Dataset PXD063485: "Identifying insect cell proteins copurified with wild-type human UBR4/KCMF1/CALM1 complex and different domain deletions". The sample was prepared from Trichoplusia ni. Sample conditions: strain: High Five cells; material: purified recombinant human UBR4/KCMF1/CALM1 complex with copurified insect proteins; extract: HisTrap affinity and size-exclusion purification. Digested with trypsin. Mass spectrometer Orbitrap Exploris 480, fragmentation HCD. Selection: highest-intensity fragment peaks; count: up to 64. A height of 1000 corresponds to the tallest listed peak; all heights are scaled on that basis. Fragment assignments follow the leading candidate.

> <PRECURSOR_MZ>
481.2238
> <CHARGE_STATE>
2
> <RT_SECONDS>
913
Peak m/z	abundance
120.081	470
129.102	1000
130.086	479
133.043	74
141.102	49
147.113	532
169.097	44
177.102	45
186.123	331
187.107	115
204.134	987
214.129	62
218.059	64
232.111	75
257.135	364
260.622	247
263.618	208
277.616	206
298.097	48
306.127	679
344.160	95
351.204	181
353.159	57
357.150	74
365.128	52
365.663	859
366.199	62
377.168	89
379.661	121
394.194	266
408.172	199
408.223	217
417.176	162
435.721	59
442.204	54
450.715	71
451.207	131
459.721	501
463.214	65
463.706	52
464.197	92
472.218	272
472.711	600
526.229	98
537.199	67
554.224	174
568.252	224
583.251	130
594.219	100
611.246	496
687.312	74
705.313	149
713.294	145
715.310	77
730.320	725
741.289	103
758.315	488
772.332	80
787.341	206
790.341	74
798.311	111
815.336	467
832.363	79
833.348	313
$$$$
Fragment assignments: {"y1 +K": 147.11, "y2 +G": 204.13, "y3 +F": 351.20, "y4 +G": 408.22, "y5 +C[+57.0215]": 568.25, "y6 +H": 705.31, "y6^2+": 353.16, "b2 +[+43.0058]-GR": 257.14, "b3 +H": 394.19, "b4 +C[+57.0215]": 554.22, "b4^2+": 277.62, "b5 +G": 611.25, "b5^2+": 306.13, "b6 +F": 758.32, "b6^2+": 379.66, "b7 +G": 815.34, "b7^2+": 408.17, "y1-18": 129.10, "y1-17": 130.09, "y2-18": 186.12, "y2-17": 187.11, "b3-17": 377.17, "b4-17": 537.20, "b5-17": 594.22, "b6-17": 741.29, "b7-17": 798.31, "a3": 366.20, "a4": 526.23, "a5": 583.25, "a6": 730.32, "a7": 787.34, "precursor-18^2+": 472.22, "precursor-17^2+": 472.71, "C[+57.0215]G internal": 218.06, "HC[+57.0215] internal": 298.10, "C[+57.0215]GF internal": 365.13, "imm(F)": 120.08, "imm(C(cam))": 133.04}
Assignment: [+43.0058]-GRHC[+57.0215]GFGK - 0.90
PTMs: carbamylation on the N-terminus and carbamidomethylation on C4
Formula: C39H60N16O11S
Monoisotopic mass: 960.4348 Da
Precursor error: -1.8 ppm
Intensity explained: 74%
Bonds covered: 6 of 7
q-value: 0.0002
Species: Trichoplusia ni
Precursor neutral mass: 960.433 Da